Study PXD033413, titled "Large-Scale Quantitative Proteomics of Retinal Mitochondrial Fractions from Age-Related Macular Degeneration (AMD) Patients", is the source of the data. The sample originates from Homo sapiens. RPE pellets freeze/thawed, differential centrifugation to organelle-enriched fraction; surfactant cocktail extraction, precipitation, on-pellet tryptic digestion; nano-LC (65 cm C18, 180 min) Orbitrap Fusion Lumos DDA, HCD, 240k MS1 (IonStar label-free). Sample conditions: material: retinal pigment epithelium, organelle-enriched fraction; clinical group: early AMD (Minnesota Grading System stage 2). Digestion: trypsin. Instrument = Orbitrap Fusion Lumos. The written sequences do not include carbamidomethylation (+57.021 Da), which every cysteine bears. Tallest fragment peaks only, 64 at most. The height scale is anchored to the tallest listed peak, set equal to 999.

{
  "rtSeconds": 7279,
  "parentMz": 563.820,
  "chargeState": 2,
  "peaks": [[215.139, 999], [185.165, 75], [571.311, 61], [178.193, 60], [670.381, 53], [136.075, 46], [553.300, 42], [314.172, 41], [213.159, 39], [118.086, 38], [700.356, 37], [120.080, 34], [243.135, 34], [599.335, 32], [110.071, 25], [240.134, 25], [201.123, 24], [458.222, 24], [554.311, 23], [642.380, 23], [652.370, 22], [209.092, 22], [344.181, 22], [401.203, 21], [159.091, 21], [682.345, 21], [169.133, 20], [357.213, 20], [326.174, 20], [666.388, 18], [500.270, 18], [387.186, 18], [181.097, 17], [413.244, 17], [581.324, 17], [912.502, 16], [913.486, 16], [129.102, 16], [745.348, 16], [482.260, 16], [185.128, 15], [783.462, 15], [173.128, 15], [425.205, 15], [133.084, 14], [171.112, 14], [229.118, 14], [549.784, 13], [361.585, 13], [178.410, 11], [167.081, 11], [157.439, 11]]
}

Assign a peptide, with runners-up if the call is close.
1. VLGSLEALEPV: 99%

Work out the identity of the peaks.
ion	m/z
y1	118.086
y2	215.139
y3	344.181
b2	213.159
b4	357.213
b6	599.335
b7	670.381
b8	783.462
b9	912.502
y3-18	326.174
b6-18	581.324
b7-18	652.370
a2	185.165
a7	642.380
internal LG	171.112
internal SL-28	173.128
internal AL	185.128
internal SL	201.123
internal LE	243.135
internal LEA	314.172
internal GSLE	387.186
internal SLEA	401.203

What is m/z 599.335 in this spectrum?
The annotation at m/z 599.335 is b6, which stands for the first 6 residues (VLGSLE), charge 1+.

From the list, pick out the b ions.
b2, b4, b6, b7, b8 and b9.

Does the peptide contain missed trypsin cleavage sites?
There are none.